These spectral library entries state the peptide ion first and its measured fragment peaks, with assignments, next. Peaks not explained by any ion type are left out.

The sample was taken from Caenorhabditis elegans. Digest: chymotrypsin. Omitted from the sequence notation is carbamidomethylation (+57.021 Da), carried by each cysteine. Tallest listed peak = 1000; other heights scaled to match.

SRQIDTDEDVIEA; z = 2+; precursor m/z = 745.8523
187.107;23 (internal-DV-CO)
201.087;358 (y2-H2O)
213.160;17 (internal-VI)
215.103;14 (internal-DV)
215.139;68 (internal-IE-CO)
219.098;52 (y2)
227.067;22 (internal-DE-H2O)
229.119;15 (internal-ID)
243.134;126 (internal-IE)
245.077;36 (internal-DE)
332.183;20 (y3)
360.104;31 (internal-DED)
372.199;19 (b3)
457.289;19 (a4)
461.152;21 (internal-DTDE)
468.254;14 (b4-NH3)
473.213;15 (b8²⁺)
485.284;86 (b4)
600.311;211 (b5)
701.361;41 (b6)
816.385;179 (b7)
945.430;69 (b8)
1043.436;26 (b9-NH3)
1060.456;1000 (b9)
1131.531;38 (a10)
1159.524;310 (b10)
1244.615;110 (a11)
1272.608;53 (b11)
How sure: 99%

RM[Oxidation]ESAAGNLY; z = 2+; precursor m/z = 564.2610
129.066;30 (internal-AG)
136.076;192 (Y immonium)
172.072;117 (internal-GN)
182.081;235 (y1)
200.140;51 (internal-NL-CO)
228.135;25 (internal-NL)
243.109;57 (internal-AGN)
285.156;24 (internal-GNL)
287.127;24 (b5-H2O²⁺)
295.165;99 (y2)
331.651;49 (b6²⁺)
433.187;41 (b3)
502.209;25 (b4-H2O)
520.220;39 (b4)
527.258;51 (b5-CH4SO)
573.248;33 (b5-H2O)
591.257;404 (b5)
598.296;121 (b6-CH4SO)
634.300;74 (a6)
655.317;137 (b7-CH4SO)
662.294;361 (b6)
719.316;376 (b7)
769.360;730 (b8-CH4SO)
805.364;153 (a8)
816.331;44 (b8-NH3)
833.358;1000 (b8)
882.443;172 (b9-CH4SO)
918.447;110 (a9)
946.443;159 (b9)
How sure: 99%